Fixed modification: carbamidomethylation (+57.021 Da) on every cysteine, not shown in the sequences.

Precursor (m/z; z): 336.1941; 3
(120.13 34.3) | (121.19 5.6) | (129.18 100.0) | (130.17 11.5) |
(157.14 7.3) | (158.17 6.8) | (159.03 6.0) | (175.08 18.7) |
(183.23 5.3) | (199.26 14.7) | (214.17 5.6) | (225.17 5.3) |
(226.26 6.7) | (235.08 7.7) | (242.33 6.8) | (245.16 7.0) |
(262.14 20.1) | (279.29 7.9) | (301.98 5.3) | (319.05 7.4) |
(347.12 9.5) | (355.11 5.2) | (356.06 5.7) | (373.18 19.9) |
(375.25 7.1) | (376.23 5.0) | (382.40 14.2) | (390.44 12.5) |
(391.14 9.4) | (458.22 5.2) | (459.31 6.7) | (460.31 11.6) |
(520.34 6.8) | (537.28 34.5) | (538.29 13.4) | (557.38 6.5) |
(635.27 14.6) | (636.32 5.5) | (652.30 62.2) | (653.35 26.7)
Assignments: immonium F (120.13) | y1-H2O (157.14) | y1 (175.08) | a2 (199.26) | y2-NH3 (245.16) | y2 (262.14) | b6++ or y3-NH3 (373.18) | y6++ (391.14) | y4 (537.28) | y4 isotope (538.29) | y5-NH3 (635.27) | y5-NH3 isotope (636.32) | y5 (652.30) | y5 isotope (653.35)
Proposed sequence: LLKDFQSR
Reliability: confident
Chemical formula: C45H75N13O13; Calculated monoisotopic mass: 1005.5607 Da; Error: -0.3 ppm; Explained intensity: 50%; Precursor neutral mass: 1005.560 Da

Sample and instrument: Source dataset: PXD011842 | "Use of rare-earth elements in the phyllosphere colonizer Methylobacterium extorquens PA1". Material from Methylorubrum extorquens PA1 was analysed. Sample conditions: strain: PA1; material: bacterial cells. Digestion was done with trypsin. The mass spectrometer used was Orbitrap Fusion, with HCD as the fragmentation method. Fragment tolerance: 0.5 m/z.